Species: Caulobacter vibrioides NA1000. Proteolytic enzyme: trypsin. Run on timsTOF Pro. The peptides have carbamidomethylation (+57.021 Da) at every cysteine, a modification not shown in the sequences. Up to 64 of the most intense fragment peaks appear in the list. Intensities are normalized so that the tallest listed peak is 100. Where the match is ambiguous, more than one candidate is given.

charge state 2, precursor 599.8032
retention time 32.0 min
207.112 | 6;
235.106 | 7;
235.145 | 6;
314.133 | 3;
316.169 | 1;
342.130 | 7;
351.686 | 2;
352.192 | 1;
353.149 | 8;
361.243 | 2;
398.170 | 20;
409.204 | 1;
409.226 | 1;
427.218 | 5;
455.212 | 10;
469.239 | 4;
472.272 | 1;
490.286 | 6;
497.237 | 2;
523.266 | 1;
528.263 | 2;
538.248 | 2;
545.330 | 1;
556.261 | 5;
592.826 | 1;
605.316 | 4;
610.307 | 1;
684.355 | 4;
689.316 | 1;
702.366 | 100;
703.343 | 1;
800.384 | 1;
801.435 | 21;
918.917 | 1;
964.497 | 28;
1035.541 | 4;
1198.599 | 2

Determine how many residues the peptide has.
It has 10 residues.

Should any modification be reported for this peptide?
None to report.

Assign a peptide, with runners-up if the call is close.
YAYVPDELTK - 0.99

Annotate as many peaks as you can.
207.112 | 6 a2;
235.106 | 7 b2;
235.145 | 6 unassigned;
314.133 | 3 unassigned;
316.169 | 1 unassigned;
342.130 | 7 internal PDE;
351.686 | 2 y6²⁺;
352.192 | 1 unassigned;
353.149 | 8 unassigned;
361.243 | 2 y3;
398.170 | 20 b3;
409.204 | 1 unassigned;
409.226 | 1 unassigned;
427.218 | 5 unassigned;
455.212 | 10 internal PDEL;
469.239 | 4 unassigned;
472.272 | 1 y4-H2O;
490.286 | 6 y4;
497.237 | 2 b4;
523.266 | 1 unassigned;
528.263 | 2 unassigned;
538.248 | 2 unassigned;
545.330 | 1 unassigned;
556.261 | 5 internal PDELT;
592.826 | 1 unassigned;
605.316 | 4 y5;
610.307 | 1 unassigned;
684.355 | 4 y6-H2O;
689.316 | 1 unassigned;
702.366 | 100 y6;
703.343 | 1 unassigned;
800.384 | 1 unassigned;
801.435 | 21 y7;
918.917 | 1 unassigned;
964.497 | 28 y8;
1035.541 | 4 y9;
1198.599 | 2 parent

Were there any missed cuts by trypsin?
None present.

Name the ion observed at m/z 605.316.
The identity of the m/z 605.316 peak is y5: the last 5 residues (DELTK), charge 1+.

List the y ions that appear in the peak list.
y3, y4, y5, y6, y7, y8 and y9.